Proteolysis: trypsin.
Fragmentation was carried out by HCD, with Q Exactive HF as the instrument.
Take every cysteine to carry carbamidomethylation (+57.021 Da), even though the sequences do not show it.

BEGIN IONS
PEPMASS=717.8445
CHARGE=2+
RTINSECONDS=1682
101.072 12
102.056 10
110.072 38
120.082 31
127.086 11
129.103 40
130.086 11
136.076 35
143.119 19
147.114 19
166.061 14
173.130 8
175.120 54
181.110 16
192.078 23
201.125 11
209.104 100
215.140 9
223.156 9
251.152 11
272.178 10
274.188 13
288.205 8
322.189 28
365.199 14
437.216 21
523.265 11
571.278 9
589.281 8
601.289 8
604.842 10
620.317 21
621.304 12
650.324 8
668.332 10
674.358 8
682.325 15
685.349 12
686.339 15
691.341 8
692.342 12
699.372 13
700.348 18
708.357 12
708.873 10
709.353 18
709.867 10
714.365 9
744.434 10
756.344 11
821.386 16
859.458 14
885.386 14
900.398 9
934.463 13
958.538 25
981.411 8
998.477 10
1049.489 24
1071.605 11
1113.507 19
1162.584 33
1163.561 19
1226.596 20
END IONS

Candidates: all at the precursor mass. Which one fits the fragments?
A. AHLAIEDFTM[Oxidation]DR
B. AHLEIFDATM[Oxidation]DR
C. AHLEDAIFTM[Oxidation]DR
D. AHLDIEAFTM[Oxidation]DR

Answer: D
b and y ion matches: 7 for A, 7 for B, 7 for C and 9 for D.

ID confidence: confident, 99%
Peak identities:
102.056 immonium E
110.072 immonium H
120.082 immonium F
175.120 y1
181.110 a2
209.104 b2
322.189 b3
437.216 b4
621.304 y5-CH4SO
650.324 y11-CH4SO++
682.325 y11++
692.342 y6-CH4SO
756.344 y6
821.386 y7-CH4SO
885.386 y7
998.477 y8
1113.507 y9
1162.584 y10-CH4SO
1226.596 y10